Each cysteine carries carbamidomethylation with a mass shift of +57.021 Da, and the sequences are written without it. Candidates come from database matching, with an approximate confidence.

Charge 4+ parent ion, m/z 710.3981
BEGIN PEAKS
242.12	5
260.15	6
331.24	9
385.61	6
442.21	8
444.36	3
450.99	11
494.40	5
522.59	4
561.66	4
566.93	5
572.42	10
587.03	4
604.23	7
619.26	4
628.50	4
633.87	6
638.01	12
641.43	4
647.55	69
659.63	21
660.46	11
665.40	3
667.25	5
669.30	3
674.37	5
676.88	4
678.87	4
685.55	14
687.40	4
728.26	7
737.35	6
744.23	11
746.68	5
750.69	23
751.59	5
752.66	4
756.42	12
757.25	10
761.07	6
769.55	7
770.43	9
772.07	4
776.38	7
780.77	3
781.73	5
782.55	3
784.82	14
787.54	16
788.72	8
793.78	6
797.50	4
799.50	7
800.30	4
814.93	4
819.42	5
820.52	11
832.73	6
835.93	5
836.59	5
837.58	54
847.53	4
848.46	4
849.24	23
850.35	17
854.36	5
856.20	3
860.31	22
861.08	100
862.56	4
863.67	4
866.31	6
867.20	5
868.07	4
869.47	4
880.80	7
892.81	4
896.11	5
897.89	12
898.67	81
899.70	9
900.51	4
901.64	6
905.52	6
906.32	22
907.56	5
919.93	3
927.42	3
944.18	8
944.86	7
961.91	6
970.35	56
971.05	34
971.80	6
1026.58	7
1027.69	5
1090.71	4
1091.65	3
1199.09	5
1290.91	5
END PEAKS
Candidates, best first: not identified

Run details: Organism of origin: Homo sapiens. Conditions of this sample: strain: 38HK (HPV38 E6/E7-transformed keratinocytes); material: nuclear protein extract; extract: tandem affinity purification (IgG then calmodulin). Proteins were digested with trypsin. Which instrument and fragmentation? LTQ Orbitrap Elite and CID. Low-resolution MS/MS; allow 0.5 m/z on fragment masses.